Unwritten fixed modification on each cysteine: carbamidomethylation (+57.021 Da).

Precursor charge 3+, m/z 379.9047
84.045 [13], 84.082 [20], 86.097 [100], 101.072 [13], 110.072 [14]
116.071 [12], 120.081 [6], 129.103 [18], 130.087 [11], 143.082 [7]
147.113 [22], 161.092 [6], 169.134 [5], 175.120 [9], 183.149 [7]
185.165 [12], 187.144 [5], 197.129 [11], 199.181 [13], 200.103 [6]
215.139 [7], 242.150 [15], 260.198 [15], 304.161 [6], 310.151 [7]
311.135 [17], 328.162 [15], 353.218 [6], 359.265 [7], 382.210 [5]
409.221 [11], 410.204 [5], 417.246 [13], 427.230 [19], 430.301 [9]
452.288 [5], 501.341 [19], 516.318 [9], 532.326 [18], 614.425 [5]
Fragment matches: 147.113 is y1 | 260.198 is y2 | 359.265 is y3 | 430.301 is y4 | 501.341 is y5 | 614.425 is y6 | 200.103 is b2 | 328.162 is b3 | 427.230 is b4 | 129.103 is y1-H2O | 130.087 is y1-NH3 | 310.151 is b3-H2O | 311.135 is b3-NH3 | 409.221 is b4-H2O | 410.204 is b4-NH3 | 101.072 is a1 | 143.082 is internal AA | 169.134 is internal VP-CO | 197.129 is internal VP | 242.150 is internal AAV | 353.218 is internal PLAA | 452.288 is internal PLAAV | 84.045 is imm. Q-NH3 | 84.082 is imm. K-NH3 | 86.097 is imm. L/I
Likeliest peptide: QAQVPLAAVIK
P(correct): 0.99
Cleavages seen: 9 of 10
Protein: Protein transport protein Sec24C (SEC24C, P53992)
Location: 390-400
Taxon: Homo sapiens
Neutral mass: 1136.692 Da
Order taken from the database: Q1-A2

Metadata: The origin of the sample is Homo sapiens. Conditions of this sample: material: cell line; strain: CAOV3. Digestion was done with trypsin. Fragmentation mode: HCD.